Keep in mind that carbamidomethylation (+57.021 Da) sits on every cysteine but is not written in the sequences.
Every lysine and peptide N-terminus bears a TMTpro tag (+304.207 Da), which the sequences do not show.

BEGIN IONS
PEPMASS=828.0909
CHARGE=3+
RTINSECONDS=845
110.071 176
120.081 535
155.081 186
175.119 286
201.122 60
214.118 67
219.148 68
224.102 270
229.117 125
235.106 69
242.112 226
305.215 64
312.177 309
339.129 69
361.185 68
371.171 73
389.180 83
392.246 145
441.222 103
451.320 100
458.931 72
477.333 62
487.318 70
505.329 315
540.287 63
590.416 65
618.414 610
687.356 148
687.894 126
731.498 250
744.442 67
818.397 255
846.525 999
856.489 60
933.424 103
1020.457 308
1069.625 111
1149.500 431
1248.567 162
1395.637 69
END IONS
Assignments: y1 = 175.12, y2 = 312.18, y3 = 441.22, y4 = 540.29, y5 = 687.36, y6 = 818.40, y7 = 933.42, y8 = 1020.46, y9 = 1149.50, y10 = 1248.57, y11 = 1395.64, b1 = 392.25, b2 = 505.33, b3 = 618.41, b4 = 731.50, b5 = 846.53, b2-H2O = 487.32, b8-H2O = 1069.63, a2 = 477.33, a3 = 590.42, int. PG = 155.08, int. LD-CO = 201.12, int. PGS-H2O = 224.10, int. LD = 229.12, int. SF = 235.11, int. PGS = 242.11, int. PGSF = 389.18, imm. H = 110.07, imm. F = 120.08, cleaved tag = 305.22
Leading candidate: SLLLDPGSFVESDMFVEHR
Est. probability: 0.99
Mods: only the fixed ones | Formula: C105[13C]7H173N25[15N]2O34S | Error: -1.0 ppm | Bonds covered: 16 of 18 | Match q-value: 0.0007 | From protein: Propionyl-CoA carboxylase beta chain, mitochondrial (PCCB, P05166) | Residues: 71-89 | Protein's organism: Homo sapiens | Precursor neutral mass: 2481.251 Da | Residues the ladder does not order: P6-S8

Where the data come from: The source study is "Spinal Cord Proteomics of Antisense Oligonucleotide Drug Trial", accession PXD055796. The origin of the sample is Homo sapiens. Sample details: run type: fraction series; material: spinal cord tissue; extract: high-pH reversed-phase peptide fraction; fraction: 86. The protein sample was treated with trypsin for digestion. Instrument = Orbitrap Astral; fragmentation = HCD.